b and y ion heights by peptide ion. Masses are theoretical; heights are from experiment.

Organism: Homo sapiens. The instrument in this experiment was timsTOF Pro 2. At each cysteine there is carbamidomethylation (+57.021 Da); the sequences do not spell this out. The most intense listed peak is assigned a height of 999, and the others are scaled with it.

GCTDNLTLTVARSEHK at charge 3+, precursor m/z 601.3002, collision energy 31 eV
BEGIN PEAKS
284.1717   240 (y2+)
319.1071   162 (b3+)
434.1340   210 (b4+)
464.2540   232 (y8++)
500.2463   55 (y4+)
520.7960   145 (y9++)
548.1769   111 (b5+)
571.3198   999 (y10++)
627.8619   254 (y11++)
656.3475   17 (y5+)
684.8834   382 (y12++)
727.3846   54 (y6+)
742.3968   578 (y13++)
762.3087   134 (b7+)
792.9207   309 (y14++)
826.4530   108 (y7+)
927.5007   106 (y8+)
1040.5847   117 (y9+)
1141.6324   148 (y10+)
1302.6471   66 (b12+)
1368.7594   124 (y12+)
END PEAKS

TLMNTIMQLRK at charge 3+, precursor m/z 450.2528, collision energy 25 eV
BEGIN PEAKS
445.2680   762 (y7++)
460.2224   549 (b4+)
502.2895   832 (y8++)
544.3566   653 (y4+)
567.8098   341 (y9++)
624.3517   999 (y10++)
675.3970   491 (y5+)
788.4811   485 (y6+)
889.5288   312 (y7+)
1003.5717   791 (y8+)
END PEAKS

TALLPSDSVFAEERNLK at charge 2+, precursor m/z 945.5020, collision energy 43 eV
BEGIN PEAKS
286.1761   999 (b3+)
399.2602   984 (b4+)
530.3409   796 (y4+)
659.3835   646 (y5+)
788.4261   263 (y6+)
859.4632   864 (y7+)
1006.5316   804 (y8+)
1192.6321   488 (y10+)
1491.7438   623 (y13+)
END PEAKS

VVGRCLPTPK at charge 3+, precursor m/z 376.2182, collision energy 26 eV
BEGIN PEAKS
244.1656   999 (y2+)
343.1943   599 (b6++)
345.2133   891 (y3+)
412.2667   108 (b4+)
442.2660   383 (y4+)
464.7553   716 (y8++)
514.2895   912 (y9++)
572.2973   441 (b5+)
685.3814   475 (b6+)
715.3807   845 (y6+)
782.4341   329 (b7+)
928.5033   370 (y8+)
END PEAKS

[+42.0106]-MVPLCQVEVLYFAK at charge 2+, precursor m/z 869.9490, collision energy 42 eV
BEGIN PEAKS
218.1499   439 (y2+)
273.1267   999 (b2+)
365.2183   416 (y3+)
370.1795   719 (b3+)
483.2636   764 (b4+)
528.2817   719 (y4+)
641.3657   484 (y5+)
740.4341   394 (y6+)
771.3528   833 (b6+)
869.4767   598 (y7+)
968.5452   605 (y8+)
1096.6038   500 (y9+)
1256.6344   462 (y10+)
1369.7184   250 (y11+)
1466.7712   447 (y12+)
END PEAKS

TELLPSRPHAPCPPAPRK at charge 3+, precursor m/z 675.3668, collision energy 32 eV
BEGIN PEAKS
231.0975   348 (b2+)
333.2083   534 (y6++)
344.1816   444 (b3+)
457.2657   479 (b4+)
461.7500   582 (y8++)
497.2686   317 (y9++)
516.2853   286 (b9++)
551.8038   517 (b10++)
568.3566   320 (y5+)
600.3302   379 (b11++)
614.3244   410 (y11++)
665.4093   362 (y6+)
728.8719   196 (b13++)
784.4174   999 (y14++)
840.9594   538 (y15++)
922.4927   224 (y8+)
993.5298   238 (y9+)
1102.6003   186 (b10+)
1359.6838   117 (b12+)
1383.7427   34 (y12+)
END PEAKS